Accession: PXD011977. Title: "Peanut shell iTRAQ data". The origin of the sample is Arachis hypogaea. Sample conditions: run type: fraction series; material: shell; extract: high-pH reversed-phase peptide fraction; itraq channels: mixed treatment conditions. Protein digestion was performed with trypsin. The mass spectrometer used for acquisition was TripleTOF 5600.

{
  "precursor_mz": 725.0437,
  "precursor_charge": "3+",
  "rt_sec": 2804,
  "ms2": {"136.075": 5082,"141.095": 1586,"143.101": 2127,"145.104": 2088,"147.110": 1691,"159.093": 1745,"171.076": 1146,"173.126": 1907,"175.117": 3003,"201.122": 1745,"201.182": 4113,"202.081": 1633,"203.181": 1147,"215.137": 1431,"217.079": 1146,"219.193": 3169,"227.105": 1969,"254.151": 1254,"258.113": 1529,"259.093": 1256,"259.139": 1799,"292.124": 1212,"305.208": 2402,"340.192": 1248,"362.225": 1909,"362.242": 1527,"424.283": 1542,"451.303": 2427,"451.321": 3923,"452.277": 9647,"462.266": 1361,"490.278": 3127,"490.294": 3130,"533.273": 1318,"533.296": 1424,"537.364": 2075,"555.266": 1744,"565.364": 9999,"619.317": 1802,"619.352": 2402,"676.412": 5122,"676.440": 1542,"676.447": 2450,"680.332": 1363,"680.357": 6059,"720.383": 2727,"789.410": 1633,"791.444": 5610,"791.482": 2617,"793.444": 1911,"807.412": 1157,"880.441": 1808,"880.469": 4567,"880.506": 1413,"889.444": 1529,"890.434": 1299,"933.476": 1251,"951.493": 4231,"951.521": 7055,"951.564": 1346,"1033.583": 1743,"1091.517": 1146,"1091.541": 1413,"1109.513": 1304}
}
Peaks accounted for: 175.117 = y1, 533.273 = y4, 680.357 = y5, 793.444 = y6, 880.469 = y7, 951.493 = y8, 490.294 = b2, 720.383 = b4, 807.412 = b5, 259.139 = y2-NH3, 933.476 = y8-H2O, 789.410 = b5-H2O, 890.434 = b6-H2O, 1091.517 = b8-H2O, 159.093 = W immonium
Call: [iTRAQ8plex]-GQETSTNSIASIFAWTR - 99%
Elemental formula: C88[13C]7H149N26[15N]O31; Calculated mass: 2172.1118 Da; Intensity explained: 23%; Backbone bonds with an ion: 9 of 16; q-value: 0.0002; Precursor neutral mass: 2172.109 Da; Residues whose order the peaks leave open: G1-Q2, E3-T4, T6-I9, A14-T16